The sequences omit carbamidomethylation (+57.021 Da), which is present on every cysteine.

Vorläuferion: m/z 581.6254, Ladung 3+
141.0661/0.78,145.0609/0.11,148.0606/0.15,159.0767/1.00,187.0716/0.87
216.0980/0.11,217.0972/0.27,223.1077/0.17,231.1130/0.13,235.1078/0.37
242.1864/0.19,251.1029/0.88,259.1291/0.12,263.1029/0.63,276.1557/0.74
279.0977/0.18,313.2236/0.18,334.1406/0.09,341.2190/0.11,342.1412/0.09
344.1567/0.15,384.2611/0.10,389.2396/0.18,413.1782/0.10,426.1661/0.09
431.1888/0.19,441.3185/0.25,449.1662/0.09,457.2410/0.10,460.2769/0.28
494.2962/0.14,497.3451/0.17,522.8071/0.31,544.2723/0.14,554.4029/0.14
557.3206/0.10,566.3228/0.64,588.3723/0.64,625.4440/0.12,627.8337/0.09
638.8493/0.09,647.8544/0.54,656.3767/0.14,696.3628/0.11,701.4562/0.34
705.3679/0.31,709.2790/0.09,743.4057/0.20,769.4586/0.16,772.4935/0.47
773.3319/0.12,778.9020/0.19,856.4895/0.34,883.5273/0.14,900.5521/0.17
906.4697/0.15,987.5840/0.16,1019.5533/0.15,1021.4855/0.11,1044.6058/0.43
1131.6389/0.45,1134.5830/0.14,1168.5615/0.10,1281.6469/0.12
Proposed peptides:
#1 GEFDYSGSQAIKALKE [high, 99%]
Modified residues: none | Elemental formula: C77H119N19O27 | Calculated mass: 1741.8523 Da | Precursor error: +1.2 ppm | Cleavages seen: 14 of 15 | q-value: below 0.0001 | Protein's organism: Mus musculus
Interpreted peaks:
141.0661/0.78 (?),145.0609/0.11 (int. SG),148.0606/0.15 (y_1),159.0767/1.00 (a_2),187.0716/0.87 (b_2)
216.0980/0.11 (int. SQ),217.0972/0.27 (?),223.1077/0.17 (int. YS-CO),231.1130/0.13 (?),235.1078/0.37 (int. FD-CO)
242.1864/0.19 (int. IK),251.1029/0.88 (int. YS),259.1291/0.12 (y_2-NH3),263.1029/0.63 (int. FD),276.1557/0.74 (y_2)
279.0977/0.18 (int. DY),313.2236/0.18 (int. AIK),334.1406/0.09 (b_3),341.2190/0.11 (?),342.1412/0.09 (?)
344.1567/0.15 (int. GSQA),384.2611/0.10 (int. AIKA),389.2396/0.18 (y_3),413.1782/0.10 (?),426.1661/0.09 (int. FDY)
431.1888/0.19 (?),441.3185/0.25 (int. KALK),449.1662/0.09 (b_4),457.2410/0.10 (?),460.2769/0.28 (y_4)
494.2962/0.14 (y_9^2),497.3451/0.17 (?),522.8071/0.31 (y_10^2),544.2723/0.14 (?),554.4029/0.14 (?)
557.3206/0.10 (y_11-H2O^2),566.3228/0.64 (y_11^2),588.3723/0.64 (y_5),625.4440/0.12 (?),627.8337/0.09 (?)
638.8493/0.09 (y_12-H2O^2),647.8544/0.54 (y_12^2),656.3767/0.14 (?),696.3628/0.11 (y_13-H2O^2),701.4562/0.34 (y_6)
705.3679/0.31 (y_13^2),709.2790/0.09 (?),743.4057/0.20 (?),769.4586/0.16 (?),772.4935/0.47 (y_7)
773.3319/0.12 (?),778.9020/0.19 (y_14^2),856.4895/0.34 (?),883.5273/0.14 (y_8-NH3),900.5521/0.17 (y_8)
906.4697/0.15 (?),987.5840/0.16 (y_9),1019.5533/0.15 (?),1021.4855/0.11 (?),1044.6058/0.43 (y_10)
1131.6389/0.45 (y_11),1134.5830/0.14 (?),1168.5615/0.10 (?),1281.6469/0.12 (?)

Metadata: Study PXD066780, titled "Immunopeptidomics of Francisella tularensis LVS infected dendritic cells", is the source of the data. The study identifies MHC class II peptides from Francisella tularensis presented by mouse bone marrow-derived dendritic cells infected with the LVS strain or its dsbA deletion mutant, with lipopolysaccharide-stimulated uninfected cells as controls. It also compares the proteomes of in vitro cultured LVS and LVS dsbA mutant bacteria by label-free quantitation. The peptides were analyzed without enzymatic digestion. Instrument | Q Exactive.